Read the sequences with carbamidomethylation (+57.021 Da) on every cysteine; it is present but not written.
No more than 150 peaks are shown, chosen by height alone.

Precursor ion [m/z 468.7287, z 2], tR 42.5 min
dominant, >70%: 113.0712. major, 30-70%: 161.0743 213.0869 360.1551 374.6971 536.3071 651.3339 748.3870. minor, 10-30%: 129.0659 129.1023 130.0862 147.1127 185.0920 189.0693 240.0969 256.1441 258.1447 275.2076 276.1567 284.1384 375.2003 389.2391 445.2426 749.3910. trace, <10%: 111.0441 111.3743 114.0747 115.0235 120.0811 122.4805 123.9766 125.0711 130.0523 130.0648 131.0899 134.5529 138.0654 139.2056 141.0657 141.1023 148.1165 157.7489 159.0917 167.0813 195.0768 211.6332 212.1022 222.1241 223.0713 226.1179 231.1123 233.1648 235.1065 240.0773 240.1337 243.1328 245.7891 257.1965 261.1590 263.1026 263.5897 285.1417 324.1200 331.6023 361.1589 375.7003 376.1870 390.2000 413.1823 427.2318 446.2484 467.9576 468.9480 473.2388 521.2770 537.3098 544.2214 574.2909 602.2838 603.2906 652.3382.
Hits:
- GMPDFLEK 0.99
Calculated monoisotopic mass: 935.4423 Da | Intensity explained: 64% | Cleavages seen: 6 of 7 | From protein: StAR-related lipid transfer protein 7, mitochondrial (STARD7, Q9NQZ5) | Taxon: Homo sapiens | Precursor neutral mass: 935.443 Da | Residues the ladder does not order: G1-M2
Fragment assignments:
147.1127,y1
276.1567,y2
389.2391,y3
536.3071,y4
651.3339,y5
748.3870,y6
374.6971,y6^2
189.0693,b2
129.1023,y1-H2O
130.0862,y1-NH3
258.1447,y2-H2O
161.0743,a2
185.0920,internal PD-CO
213.0869,internal PD
233.1648,internal FL-CO
235.1065,internal DF-CO
243.1328,internal LE
261.1590,internal FL
263.1026,internal DF
360.1551,internal PDF
376.1870,internal DFL
390.2000,internal FLE
473.2388,internal PDFL
602.2838,internal PDFLE
120.0811,immonium F
131.0899,y1-NH3 isotope
148.1165,y1 isotope
361.1589,internal PDF isotope
375.2003,y6^2 isotope
375.7003,y6^2 2nd isotope
537.3098,y4 isotope
603.2906,internal PDFLE isotope
652.3382,y5 isotope
749.3910,y6 isotope

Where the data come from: The sample originates from Homo sapiens. Ion dissociation was performed by HCD.